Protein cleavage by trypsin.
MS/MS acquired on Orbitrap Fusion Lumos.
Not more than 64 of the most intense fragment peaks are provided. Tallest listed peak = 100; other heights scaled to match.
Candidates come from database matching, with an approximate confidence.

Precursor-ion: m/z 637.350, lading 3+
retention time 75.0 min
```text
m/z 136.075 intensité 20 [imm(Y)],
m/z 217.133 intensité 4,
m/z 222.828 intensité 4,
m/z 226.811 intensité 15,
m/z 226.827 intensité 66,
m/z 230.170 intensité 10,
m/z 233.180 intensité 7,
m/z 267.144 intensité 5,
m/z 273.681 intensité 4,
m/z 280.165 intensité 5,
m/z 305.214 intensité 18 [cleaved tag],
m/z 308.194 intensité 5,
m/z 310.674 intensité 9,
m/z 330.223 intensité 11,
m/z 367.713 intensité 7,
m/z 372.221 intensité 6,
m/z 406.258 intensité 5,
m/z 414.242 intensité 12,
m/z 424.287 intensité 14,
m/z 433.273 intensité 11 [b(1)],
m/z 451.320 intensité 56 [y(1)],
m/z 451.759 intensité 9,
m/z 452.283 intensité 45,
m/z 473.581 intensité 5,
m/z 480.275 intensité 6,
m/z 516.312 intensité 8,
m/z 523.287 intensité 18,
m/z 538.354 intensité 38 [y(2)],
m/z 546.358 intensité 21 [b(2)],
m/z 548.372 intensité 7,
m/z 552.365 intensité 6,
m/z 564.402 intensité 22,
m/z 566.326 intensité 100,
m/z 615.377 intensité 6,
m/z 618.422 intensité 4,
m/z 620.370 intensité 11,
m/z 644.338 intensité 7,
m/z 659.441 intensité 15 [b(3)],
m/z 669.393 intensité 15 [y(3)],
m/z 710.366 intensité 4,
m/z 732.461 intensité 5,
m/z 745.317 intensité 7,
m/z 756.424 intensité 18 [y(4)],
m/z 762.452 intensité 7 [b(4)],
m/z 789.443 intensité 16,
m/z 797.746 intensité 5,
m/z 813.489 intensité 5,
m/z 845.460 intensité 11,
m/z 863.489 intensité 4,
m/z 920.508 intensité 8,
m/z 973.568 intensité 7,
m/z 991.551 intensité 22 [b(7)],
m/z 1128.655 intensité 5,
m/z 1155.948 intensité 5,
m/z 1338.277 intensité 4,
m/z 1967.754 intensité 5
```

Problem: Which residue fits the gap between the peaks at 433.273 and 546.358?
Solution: Subtraction gives 113.085, which matches the residue mass of leucine or isoleucine (L/I) (113.084).

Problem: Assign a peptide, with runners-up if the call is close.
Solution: {"(+304.21)-QLICTGAYSMSK(+304.21)": "high, 99%"}

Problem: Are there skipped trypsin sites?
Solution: No missed cleavages.